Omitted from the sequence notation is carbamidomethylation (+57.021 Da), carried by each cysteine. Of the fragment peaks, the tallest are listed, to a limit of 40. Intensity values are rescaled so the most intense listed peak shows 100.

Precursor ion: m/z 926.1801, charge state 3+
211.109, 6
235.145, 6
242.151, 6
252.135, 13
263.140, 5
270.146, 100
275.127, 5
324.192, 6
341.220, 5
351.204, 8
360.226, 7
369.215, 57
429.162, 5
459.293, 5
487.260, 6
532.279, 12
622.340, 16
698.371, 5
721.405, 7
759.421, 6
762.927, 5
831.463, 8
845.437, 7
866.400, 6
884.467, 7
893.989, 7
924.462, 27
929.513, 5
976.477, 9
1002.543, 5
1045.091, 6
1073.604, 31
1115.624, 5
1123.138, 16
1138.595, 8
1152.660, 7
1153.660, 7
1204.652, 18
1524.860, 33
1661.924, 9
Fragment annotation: 360.226 = y4+, 459.293 = y5+, 759.421 = y7+, 1524.860 = y15+, 762.927 = y15++, 1045.091 = y21++, 1073.604 = y22++, 1123.138 = y23++, 1204.652 = y24++, 270.146 = b2+, 369.215 = b3+, 532.279 = b4+, 1002.543 = b10+, 1115.624 = b11+, 1661.924 = b16+, 831.463 = b16++, 884.467 = y9-NH3+, 252.135 = b2-H2O+, 351.204 = b3-H2O+, 929.513 = b18-H2O++, 242.151 = a2+, 341.220 = a3+, 235.145 = internal-VY-CO, 263.140 = internal-VY
Sequence: [Acetyl]-LNVYVGGGSLIHPNVVLTAAHYVAAAK - 0.35 / something unlisted - 0.65

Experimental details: Organism: Bombyx mori. Conditions of this sample: material: whole animal; time: pupa, day 3 post-pupation; stage: pupa. Peptides were generated by digestion with trypsin. Fragmentation by HCD; spectra measured on Orbitrap Exploris 480.